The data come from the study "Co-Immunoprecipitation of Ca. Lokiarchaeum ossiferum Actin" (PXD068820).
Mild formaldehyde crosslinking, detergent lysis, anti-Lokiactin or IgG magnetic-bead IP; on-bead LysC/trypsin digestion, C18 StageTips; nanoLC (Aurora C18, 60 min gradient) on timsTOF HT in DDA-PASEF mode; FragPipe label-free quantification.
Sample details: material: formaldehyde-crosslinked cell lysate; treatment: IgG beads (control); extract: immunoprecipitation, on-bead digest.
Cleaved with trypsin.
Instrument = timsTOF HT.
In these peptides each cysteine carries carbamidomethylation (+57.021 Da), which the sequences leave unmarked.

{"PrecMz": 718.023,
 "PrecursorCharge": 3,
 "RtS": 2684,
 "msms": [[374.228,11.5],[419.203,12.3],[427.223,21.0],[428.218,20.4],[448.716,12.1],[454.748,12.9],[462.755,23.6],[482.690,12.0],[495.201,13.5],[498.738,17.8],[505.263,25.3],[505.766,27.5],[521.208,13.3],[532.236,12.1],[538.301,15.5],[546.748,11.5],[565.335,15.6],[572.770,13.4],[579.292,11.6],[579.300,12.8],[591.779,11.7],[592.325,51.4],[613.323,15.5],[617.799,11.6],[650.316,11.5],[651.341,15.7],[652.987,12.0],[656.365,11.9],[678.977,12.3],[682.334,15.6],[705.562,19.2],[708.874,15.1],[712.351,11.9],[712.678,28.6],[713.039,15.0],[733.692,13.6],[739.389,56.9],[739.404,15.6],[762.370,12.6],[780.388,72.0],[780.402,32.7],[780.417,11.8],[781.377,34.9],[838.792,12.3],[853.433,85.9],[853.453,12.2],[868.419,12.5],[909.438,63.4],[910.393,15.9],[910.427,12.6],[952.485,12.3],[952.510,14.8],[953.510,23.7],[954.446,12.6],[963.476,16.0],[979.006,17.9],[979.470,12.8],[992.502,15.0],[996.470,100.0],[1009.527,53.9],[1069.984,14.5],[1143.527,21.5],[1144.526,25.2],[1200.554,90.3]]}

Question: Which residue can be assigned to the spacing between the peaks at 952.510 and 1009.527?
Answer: The step is 57.017; glycine (G) has residue mass 57.021 and matches it.

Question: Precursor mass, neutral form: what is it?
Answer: 2151.047 Da, the result of (m/z minus 1.00728) times 3.

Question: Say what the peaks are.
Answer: 651.341 [y5], 780.388 [y6], 909.438 [y7], 996.470 [y8], 498.738 [y8^2], 1143.527 [y9], 1200.554 [y10], 650.316 [y11^2], 592.325 [b5], 739.389 [b6], 853.433 [b7], 427.223 [b7^2], 952.510 [b8], 1009.527 [b9], 505.263 [b9^2], 762.370 [y6-H2O], 591.779 [y10-H2O^2], 992.502 [b9-NH3], 712.351 [parent-NH3^3], 505.766 [b9^2 iso1], 1144.526 [y9 iso1]

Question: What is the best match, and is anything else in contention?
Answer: VHNQIFNVGFSEENYQVK, probability 0.99

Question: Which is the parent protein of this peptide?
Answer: ADP-L-glycero-D-manno-heptose-6-epimerase (NEF87_004327, A0ABY6HYU7), residues 229 to 246.

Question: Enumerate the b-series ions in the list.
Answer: b5, b6, b7, b8 and b9.

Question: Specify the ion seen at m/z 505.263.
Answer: The ion at m/z 505.263 is b9^2, corresponding to the first 9 residues (VHNQIFNVG), charge 2+.